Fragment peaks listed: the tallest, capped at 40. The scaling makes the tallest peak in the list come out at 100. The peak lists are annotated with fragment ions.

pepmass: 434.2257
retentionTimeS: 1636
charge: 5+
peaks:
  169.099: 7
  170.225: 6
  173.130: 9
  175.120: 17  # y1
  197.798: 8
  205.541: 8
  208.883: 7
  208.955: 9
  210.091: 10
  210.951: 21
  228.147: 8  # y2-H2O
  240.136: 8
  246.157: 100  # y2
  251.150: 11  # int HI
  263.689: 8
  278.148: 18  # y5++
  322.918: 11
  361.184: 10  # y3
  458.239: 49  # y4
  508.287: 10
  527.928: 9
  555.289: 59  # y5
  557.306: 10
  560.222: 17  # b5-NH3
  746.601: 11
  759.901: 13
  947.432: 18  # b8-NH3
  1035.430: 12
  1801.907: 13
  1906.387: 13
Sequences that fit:
- QSSHHIHHPLSTHLPPDAR: 90%
Modifications: none
Theoretical neutral mass: 2166.0831 Da
Explained intensity: 60%
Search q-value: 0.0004
From protein: Anion exchange protein 2 (SLC4A2, P04920)
Location: 76-94
Observed mass: 2166.092 Da
Stretches of unproven order: Q1-L14

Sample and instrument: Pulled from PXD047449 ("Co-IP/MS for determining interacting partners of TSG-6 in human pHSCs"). The material is from Homo sapiens. Conditions of this sample: material: primary hepatic stellate cells; treatment: vehicle (PBS); time: 2 h; extract: anti-His tag co-immunoprecipitation. Protein digestion was performed with trypsin. Instrument and fragmentation method: Orbitrap Fusion, HCD.